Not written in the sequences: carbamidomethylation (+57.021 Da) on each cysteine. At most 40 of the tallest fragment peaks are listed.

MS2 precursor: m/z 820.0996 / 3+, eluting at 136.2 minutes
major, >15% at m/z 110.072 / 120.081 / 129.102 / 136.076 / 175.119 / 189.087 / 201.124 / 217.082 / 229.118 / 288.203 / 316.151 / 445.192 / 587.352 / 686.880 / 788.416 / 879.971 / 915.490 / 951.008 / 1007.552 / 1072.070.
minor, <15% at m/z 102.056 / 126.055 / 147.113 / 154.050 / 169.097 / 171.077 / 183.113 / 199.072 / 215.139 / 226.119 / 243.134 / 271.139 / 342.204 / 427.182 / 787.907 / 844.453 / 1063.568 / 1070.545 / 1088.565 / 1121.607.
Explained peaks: immonium E at 102.06; y1+ at 175.12; internal LS-H2O at 183.11; a2+ at 189.09; b2-H2O+ at 199.07; internal LS at 201.12; internal EL-CO at 215.14; b2+ at 217.08; internal EV at 229.12; internal EL at 243.13; y2+ at 288.20; b3+ at 316.15; internal VEL at 342.20; b4-H2O+ at 427.18; b4+ at 445.19; y5+ at 587.35; y12++ at 686.88; y14++ at 787.91; y15++ at 844.45; y16++ at 879.97; y17++ at 915.49; y18++ at 951.01; y19++ at 1007.55; y20-NH3++ at 1063.57; y10-H2O+ at 1070.55; y20++ at 1072.07; y10+ at 1088.57; y21++ at 1121.61
Match: SEVELAAALSDKRGLESDVAELR (prob. 99%)
Modifications: none; Molecular formula: C103H176N30O39; Source protein: Lamin-B2 (LMNB2, Q03252); Position in protein: 159-181; Taxon: Homo sapiens; Neutral mass: 2457.277 Da; Residues whose order the peaks leave open: S1-E2, S10-D11, K12-R13, G14-D18, V19-E21

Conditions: The sample analysed here came from Homo sapiens. Recorded for this sample: material: peripheral blood mononuclear cells; treatment: inflammatory stimulation; extract: nuclear proteins; method: Q Exactive LC-MS/MS. The proteins were cleaved with trypsin. Acquired with HCD fragmentation.